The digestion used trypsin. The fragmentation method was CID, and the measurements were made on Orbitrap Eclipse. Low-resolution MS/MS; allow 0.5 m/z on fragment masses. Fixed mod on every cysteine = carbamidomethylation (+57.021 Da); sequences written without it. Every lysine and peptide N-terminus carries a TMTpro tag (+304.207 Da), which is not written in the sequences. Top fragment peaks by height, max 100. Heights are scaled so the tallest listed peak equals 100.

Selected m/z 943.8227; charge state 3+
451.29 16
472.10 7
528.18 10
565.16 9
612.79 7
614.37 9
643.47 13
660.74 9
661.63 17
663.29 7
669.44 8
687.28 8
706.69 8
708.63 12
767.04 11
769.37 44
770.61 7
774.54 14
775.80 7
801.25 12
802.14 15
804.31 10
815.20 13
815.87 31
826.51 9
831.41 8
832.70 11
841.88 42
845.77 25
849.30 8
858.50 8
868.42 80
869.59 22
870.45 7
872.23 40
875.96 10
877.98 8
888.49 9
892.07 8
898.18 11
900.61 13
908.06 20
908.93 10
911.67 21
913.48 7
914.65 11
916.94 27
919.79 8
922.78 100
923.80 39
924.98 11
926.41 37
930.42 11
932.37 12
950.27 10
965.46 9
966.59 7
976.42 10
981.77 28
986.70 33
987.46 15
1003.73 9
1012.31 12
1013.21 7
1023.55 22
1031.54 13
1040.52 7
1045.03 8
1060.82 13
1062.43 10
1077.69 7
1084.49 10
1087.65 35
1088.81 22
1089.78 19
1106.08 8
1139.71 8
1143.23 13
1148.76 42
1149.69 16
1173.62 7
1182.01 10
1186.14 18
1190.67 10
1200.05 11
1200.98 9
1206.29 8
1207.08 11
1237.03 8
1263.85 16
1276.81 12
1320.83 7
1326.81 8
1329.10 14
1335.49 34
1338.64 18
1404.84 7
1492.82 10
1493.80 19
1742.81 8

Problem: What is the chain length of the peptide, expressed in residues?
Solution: It contains 18 residues.

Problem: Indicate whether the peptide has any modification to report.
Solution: Yes. To be listed: oxidation on M15.

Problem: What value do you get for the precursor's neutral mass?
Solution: By the relation M = (m/z − 1.00728) × 3, M is 2828.446 Da.

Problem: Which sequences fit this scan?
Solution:
#1 YWDVPPPGFEHITPM(ox)QYK: 99%

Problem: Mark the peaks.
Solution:
451.29 → y1
614.37 → y2
669.44 → y8(2+)
769.37 → b3
815.87 → b11(2+)
868.42 → b4
869.59 → b4 M+1
872.23 → b12(2+)
913.48 → b13-H2O(2+)
922.78 → b13(2+)
965.46 → b5
966.59 → b5 M+1
981.77 → y14(2+)
986.70 → y5
1031.54 → y15(2+)
1062.43 → b6
1087.65 → y6
1320.83 → y8-NH3
1492.82 → b10
1742.81 → b12